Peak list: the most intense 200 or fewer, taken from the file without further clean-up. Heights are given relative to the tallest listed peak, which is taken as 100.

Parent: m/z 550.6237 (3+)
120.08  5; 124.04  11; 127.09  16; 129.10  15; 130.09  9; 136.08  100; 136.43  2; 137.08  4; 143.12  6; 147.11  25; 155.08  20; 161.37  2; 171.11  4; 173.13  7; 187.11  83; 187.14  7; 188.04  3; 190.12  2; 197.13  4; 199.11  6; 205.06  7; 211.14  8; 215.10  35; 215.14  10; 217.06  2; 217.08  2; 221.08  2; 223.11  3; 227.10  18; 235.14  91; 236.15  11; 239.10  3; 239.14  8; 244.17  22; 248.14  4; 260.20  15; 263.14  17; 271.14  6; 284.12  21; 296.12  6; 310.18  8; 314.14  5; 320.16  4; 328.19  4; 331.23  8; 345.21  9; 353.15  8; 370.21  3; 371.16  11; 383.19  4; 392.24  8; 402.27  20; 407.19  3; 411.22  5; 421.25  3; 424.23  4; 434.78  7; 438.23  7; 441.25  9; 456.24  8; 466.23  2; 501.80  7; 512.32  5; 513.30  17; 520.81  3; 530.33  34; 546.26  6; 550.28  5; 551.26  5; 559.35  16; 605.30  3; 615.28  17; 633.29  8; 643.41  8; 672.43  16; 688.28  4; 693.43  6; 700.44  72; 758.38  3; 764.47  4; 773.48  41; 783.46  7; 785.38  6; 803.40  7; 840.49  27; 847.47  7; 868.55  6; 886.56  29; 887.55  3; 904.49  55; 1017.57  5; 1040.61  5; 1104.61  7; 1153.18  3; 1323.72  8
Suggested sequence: YVGPESIGM[Oxidation]GIQAAIK
ID confidence: 99%
Other candidates: -
Elemental formula: C73H120N18O23S
Error: -0.1 ppm
Intensity explained: 61%
Precursor neutral mass: 1648.849 Da
Stretches of unproven order: Y1-V2, P4-E5
Peaks accounted for:
m/z 136.08: Imm-Y
m/z 235.14: a(2)
m/z 700.44: y(7)
m/z 904.49: y(9)
m/z 530.33: y(5)
m/z 840.49: y(9)-CH4SO
m/z 147.11: y(1)
m/z 284.12: internal GPE
m/z 155.08: internal GP
m/z 402.27: y(4)
m/z 227.10: internal PE
m/z 513.30: y(5)-NH3
m/z 615.28: b(6)-H2O
m/z 263.14: b(2)
m/z 127.09: internal GP-CO
m/z 260.20: y(2)
m/z 129.10: y(1)-H2O
m/z 236.15: a(2) M+1
m/z 371.16: internal GPES
m/z 130.09: y(1)-NH3
m/z 1323.72: y(14)-CH4SO
m/z 633.29: b(6)
m/z 331.23: y(3)
m/z 643.41: y(6)
m/z 205.06: internal GM[Oxidation]
m/z 1104.61: y(11)
m/z 847.47: y(8)
m/z 803.40: b(8)
m/z 143.12: internal IG-CO
m/z 785.38: b(8)-H2O
m/z 296.12: internal PES-H2O
m/z 546.26: b(5)
m/z 199.11: internal PE-CO
m/z 271.14: internal QAA
m/z 314.14: internal PES
m/z 1017.57: y(10)
m/z 1040.61: y(11)-CH4SO
m/z 320.16: b(3)
m/z 171.11: internal IG
m/z 137.08: Imm-Y M+1
m/z 383.19: internal VGPE
m/z 370.21: internal GIQA
m/z 217.08: internal ES

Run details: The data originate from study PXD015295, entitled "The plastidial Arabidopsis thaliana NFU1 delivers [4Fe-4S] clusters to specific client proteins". Sample species: Arabidopsis thaliana. The digest was prepared with trypsin. The instrument in this experiment was Q Exactive. Fragments with a clear isotope pattern were recalculated as singly charged ions.